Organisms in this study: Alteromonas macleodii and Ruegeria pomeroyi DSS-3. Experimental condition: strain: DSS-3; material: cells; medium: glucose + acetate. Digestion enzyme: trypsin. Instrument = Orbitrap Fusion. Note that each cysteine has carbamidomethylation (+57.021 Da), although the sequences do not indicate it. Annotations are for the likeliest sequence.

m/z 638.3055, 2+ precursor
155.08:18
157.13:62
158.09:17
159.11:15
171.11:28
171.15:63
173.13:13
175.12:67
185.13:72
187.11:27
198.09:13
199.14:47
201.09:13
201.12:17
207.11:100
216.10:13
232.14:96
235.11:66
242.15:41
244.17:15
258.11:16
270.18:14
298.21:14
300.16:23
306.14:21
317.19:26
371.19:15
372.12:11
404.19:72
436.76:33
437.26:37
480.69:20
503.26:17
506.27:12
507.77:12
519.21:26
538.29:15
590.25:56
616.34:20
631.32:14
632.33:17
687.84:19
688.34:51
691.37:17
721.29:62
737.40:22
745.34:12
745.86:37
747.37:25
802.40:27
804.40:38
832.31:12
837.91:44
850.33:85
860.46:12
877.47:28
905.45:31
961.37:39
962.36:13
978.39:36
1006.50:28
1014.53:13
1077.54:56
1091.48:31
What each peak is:
y1: 175.12
y2: 232.14
y4: 404.19
y5: 519.21
y6: 590.25
y7: 721.29
y8: 850.33
y9: 978.39
y10: 1091.48
b2: 185.13
b3: 298.21
y1-17: 158.09
y9-17: 961.37
y9-18(2+): 480.69
b5-17: 538.29
a2: 157.13
int LQE: 371.19
Top candidate: LALQEMADGDGR [99%]
Modified residues: none; Molecular formula: C51H86N16O20S; Calculated mass: 1274.5925 Da; Error: +3.1 ppm; Matched intensity: 39%; Backbone bonds with an ion: 9 of 11; Protein's organism: Ruegeria pomeroyi; Neutral mass: 1274.596 Da